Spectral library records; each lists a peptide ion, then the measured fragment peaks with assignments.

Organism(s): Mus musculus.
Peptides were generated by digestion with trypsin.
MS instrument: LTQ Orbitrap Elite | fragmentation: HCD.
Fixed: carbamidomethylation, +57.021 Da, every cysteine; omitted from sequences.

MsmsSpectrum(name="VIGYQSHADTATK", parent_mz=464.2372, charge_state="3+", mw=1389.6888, peaks=[(129.102, 112, "y1-H2O+"), (130.086, 33, "y1-NH3+"), (132.264, 17), (136.076, 52, "imm Y"), (143.118, 27, "int(IG-CO)"), (145.288, 18), (147.112, 67, "y1+"), (171.112, 27, "int(IG)"), (175.120, 24), (181.556, 174), (185.147, 32), (185.164, 590, "a2+"), (193.097, 116), (200.563, 27), (213.159, 97, "b2+"), (218.153, 20), (223.065, 25), (248.158, 52, "y2+"), (270.182, 29, "b3+"), (302.344, 26), (322.187, 28), (331.894, 27), (349.148, 35, "int(GYQ)"), (361.027, 87), (407.566, 27), (415.697, 34, "y8++"), (420.246, 95, "y4+"), (426.531, 169), (428.854, 49), (431.088, 133), (431.212, 32, "y12+++"), (446.866, 31), (455.231, 32), (470.728, 71, "y9-H2O++"), (471.221, 75, "y9-NH3++"), (479.734, 84, "y9++"), (504.763, 30), (535.274, 37, "y5+"), (545.249, 31), (561.274, 67, "y10++"), (572.255, 30), (580.769, 33, "y11-H2O++"), (581.269, 82, "y11-NH3++"), (589.775, 999, "y11++"), (589.883, 45), (606.307, 60, "y6+"), (610.840, 82), (639.294, 269), (646.318, 262, "y12++"), (701.322, 36), (743.367, 106, "y7+"), (759.308, 68), (781.358, 60), (830.395, 147, "y8+"), (932.389, 34), (958.468, 38, "y9+")])
Probability: 99%